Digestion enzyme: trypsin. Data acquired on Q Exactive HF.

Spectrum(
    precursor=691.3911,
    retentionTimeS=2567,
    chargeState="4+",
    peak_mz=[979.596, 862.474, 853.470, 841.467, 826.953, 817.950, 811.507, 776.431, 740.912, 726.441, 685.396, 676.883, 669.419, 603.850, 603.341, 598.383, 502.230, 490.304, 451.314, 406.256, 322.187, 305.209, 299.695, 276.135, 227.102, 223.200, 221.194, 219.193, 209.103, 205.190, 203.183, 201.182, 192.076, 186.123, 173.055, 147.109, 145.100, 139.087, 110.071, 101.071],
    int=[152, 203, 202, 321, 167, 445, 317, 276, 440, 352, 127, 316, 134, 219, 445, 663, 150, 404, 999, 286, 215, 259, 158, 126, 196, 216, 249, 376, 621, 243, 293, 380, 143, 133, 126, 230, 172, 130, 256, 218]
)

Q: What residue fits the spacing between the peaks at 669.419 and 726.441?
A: The residue mass of glycine (G) is 57.021, which matches the gap of 57.022.

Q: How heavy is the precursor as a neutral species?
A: 2761.535 Da, which is the difference m/z − 1.00728 multiplied by 4.

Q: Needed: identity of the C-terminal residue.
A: Lysine [K].

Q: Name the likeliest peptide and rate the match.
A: AHLGK[+304.2054]PAPEFQATAVVDGAFK[+304.2054]
Confidence: 0.99
Runners-up: none

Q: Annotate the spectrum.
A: [(451.31, "y1"), (598.38, "y2"), (299.70, "y2^2+"), (669.42, "y3"), (726.44, "y4"), (841.47, "y5"), (209.10, "b2"), (322.19, "b3"), (811.51, "b5"), (406.26, "b5^2+"), (979.60, "b7"), (490.30, "b7^2+"), (603.34, "b9^2+"), (676.88, "b10^2+"), (740.91, "b11^2+"), (776.43, "b12^2+"), (826.95, "b13^2+"), (862.47, "b14^2+"), (817.95, "b13-H2O^2+"), (853.47, "b14-H2O^2+"), (173.06, "int. DG"), (227.10, "int. PE"), (276.14, "int. FQ"), (502.23, "int. PEFQ"), (101.07, "Q immonium"), (110.07, "H immonium"), (305.21, "whole tag")]

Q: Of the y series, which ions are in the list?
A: y1, y2, y3, y4 and y5.